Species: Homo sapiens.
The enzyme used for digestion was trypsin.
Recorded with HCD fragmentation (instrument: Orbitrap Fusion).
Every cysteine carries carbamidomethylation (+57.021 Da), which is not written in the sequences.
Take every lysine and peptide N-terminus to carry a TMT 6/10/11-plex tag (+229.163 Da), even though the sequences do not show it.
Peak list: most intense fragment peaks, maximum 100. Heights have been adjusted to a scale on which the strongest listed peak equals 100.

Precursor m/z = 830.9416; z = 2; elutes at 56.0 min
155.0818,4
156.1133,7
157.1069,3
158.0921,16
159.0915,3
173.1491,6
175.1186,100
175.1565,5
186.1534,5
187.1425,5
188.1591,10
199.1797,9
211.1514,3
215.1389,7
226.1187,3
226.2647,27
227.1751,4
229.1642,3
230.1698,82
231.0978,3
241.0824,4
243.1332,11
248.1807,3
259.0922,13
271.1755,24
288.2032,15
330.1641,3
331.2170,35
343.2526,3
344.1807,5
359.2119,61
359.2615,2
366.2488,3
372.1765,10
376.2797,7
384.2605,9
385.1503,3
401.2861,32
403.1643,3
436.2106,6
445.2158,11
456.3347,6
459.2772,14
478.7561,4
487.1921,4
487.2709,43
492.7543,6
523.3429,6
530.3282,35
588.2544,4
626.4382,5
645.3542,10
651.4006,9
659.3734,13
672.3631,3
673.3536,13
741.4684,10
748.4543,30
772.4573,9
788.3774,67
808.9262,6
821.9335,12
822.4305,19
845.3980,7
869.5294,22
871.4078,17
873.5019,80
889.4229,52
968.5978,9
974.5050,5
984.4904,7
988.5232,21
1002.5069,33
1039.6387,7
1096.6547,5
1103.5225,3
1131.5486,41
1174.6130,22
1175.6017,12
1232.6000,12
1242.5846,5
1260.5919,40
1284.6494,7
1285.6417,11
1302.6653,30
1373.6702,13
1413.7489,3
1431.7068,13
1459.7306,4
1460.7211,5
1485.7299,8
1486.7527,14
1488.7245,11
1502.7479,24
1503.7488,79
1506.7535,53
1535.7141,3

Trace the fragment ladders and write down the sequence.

The precursor ion (m/z 830.9416, charge 2+) has a neutral mass of 1659.869 Da.

y series, reading in from the C-terminus, initial value water plus a proton (19.018):
y1 175.1186: +156.1008 = R
y2 288.2032: +113.0846 = L/I
y3 401.2861: +113.0829 = L/I
y4 530.3282: +129.0421 = E
y5 659.3734: +129.0452 = E
y6 772.4573: +113.0839 = L/I
y7 873.5019: +101.0446 = T
y8 988.5232: +115.0213 = D
y9 1174.6130: +186.0898 = W
y10 1302.6653: +128.0523 = Q
The gap from the last y ion to the whole peptide (MH+) is 358.21, which corresponds to E with the terminal +229.16

b fragments, read from the N-terminus, starting with one proton (1.007):
b1 359.2119: +358.2046 = E with the terminal +229.16
b2 487.2709: +128.0590 = Q
b3 673.3536: +186.0827 = W
b4 788.3774: +115.0238 = D
b5 889.4229: +101.0455 = T
b6 1002.5069: +113.0840 = L/I
b7 1131.5486: +129.0417 = E
b8 1260.5919: +129.0433 = E
b9 1373.6702: +113.0783 = L/I
b10 1486.7527: +113.0825 = L/I
Mass difference, last b ion to MH+ minus H2O: 156.11 = R

The match is the peptide EQWDTIEELIR. Its calculated mass is 1659.867 Da. The steps do not tell L from I, so the letters chosen there are not shown by the ladders.

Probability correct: 0.99
Assignments:
m/z 175.1186: y1
m/z 288.2032: y2
m/z 401.2861: y3
m/z 530.3282: y4
m/z 659.3734: y5
m/z 772.4573: y6
m/z 873.5019: y7
m/z 988.5232: y8
m/z 1174.6130: y9
m/z 1302.6653: y10
m/z 359.2119: b1
m/z 487.2709: b2
m/z 673.3536: b3
m/z 788.3774: b4
m/z 889.4229: b5
m/z 1002.5069: b6
m/z 1131.5486: b7
m/z 1260.5919: b8
m/z 1373.6702: b9
m/z 1486.7527: b10
m/z 157.1069: y1-H2O
m/z 158.0921: y1-NH3
m/z 271.1755: y2-NH3
m/z 384.2605: y3-NH3
m/z 1284.6494: y10-H2O
m/z 1285.6417: y10-NH3
m/z 871.4078: b5-H2O
m/z 984.4904: b6-H2O
m/z 1242.5846: b8-H2O
m/z 331.2170: a1
m/z 459.2772: a2
m/z 645.3542: a3
m/z 1232.6000: a8
m/z 821.9335: precursor-H2O++
m/z 822.4305: precursor-NH3++
m/z 187.1425: internal TI-CO
m/z 199.1797: internal LI-CO
m/z 215.1389: internal TI
m/z 227.1751: internal LI
m/z 231.0978: internal EE-CO
m/z 241.0824: internal EE-H2O
m/z 243.1332: internal IE
m/z 259.0922: internal EE
m/z 330.1641: internal DTI
m/z 344.1807: internal TIE
m/z 372.1765: internal IEE
m/z 159.0915: immonium W
m/z 230.1698: tag ion